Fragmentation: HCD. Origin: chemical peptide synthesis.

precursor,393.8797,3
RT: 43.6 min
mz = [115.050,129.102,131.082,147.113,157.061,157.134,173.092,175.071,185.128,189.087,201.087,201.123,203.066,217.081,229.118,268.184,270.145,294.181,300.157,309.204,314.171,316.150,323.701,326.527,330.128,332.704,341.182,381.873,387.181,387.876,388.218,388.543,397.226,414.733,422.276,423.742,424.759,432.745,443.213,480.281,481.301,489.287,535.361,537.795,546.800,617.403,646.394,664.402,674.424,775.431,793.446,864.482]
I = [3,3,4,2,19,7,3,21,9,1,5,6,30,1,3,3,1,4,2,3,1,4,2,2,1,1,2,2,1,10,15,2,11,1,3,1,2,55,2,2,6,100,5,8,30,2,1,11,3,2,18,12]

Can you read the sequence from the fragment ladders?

The neutral mass calculated from the precursor m/z 393.8797 and charge 3+ is 1178.617 Da.

y-ion series, C-terminus onward, starting at 19.018 (water plus a proton):
y1 147.113: +128.095 = K
y2 294.181: +147.068 = F
y3 422.276: +128.095 = K
y4 535.361: +113.085 = L/I
y5 664.402: +129.041 = E
y6 793.446: +129.044 = E
y7 864.482: +71.036 = A
Subtracting the last y ion from MH+: 315.14 = a gap of unknown composition

For the b series, read from the N-terminus and start from a proton (1.007):
b2 203.066: +202.059 = maybe A + M, or D + S; order not shown
b3 316.150: +113.084 = L/I

Reading, N- to C-terminus: [gap 202.059]LAEELKFK (unresolved stretches are given as masses). L stands for leucine or isoleucine, which have the same mass.

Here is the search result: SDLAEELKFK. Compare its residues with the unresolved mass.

Gap 202.059 -> SD (202.059)
Calculated mass 1178.618 Da; observed 1178.617 Da.

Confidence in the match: 0.99
Identified fragments:
147.11 → y1
294.18 → y2
422.28 → y3
535.36 → y4
268.18 → y4(2+)
664.40 → y5
332.70 → y5(2+)
793.45 → y6
397.23 → y6(2+)
864.48 → y7
432.75 → y7(2+)
489.29 → y8(2+)
326.53 → y8(3+)
546.80 → y9(2+)
203.07 → b2
316.15 → b3
129.10 → y1-18
646.39 → y5-18
323.70 → y5-18(2+)
775.43 → y6-18
388.22 → y6-18(2+)
423.74 → y7-18(2+)
480.28 → y8-18(2+)
537.80 → y9-18(2+)
175.07 → a2
387.88 → precursor-18(3+)
157.13 → internal LA-28
173.09 → internal AE-28
185.13 → internal LA
201.09 → internal AE
201.12 → internal DL-28
229.12 → internal DL
300.16 → internal DLA
314.17 → internal LAE
330.13 → internal AEE
443.21 → internal LAEE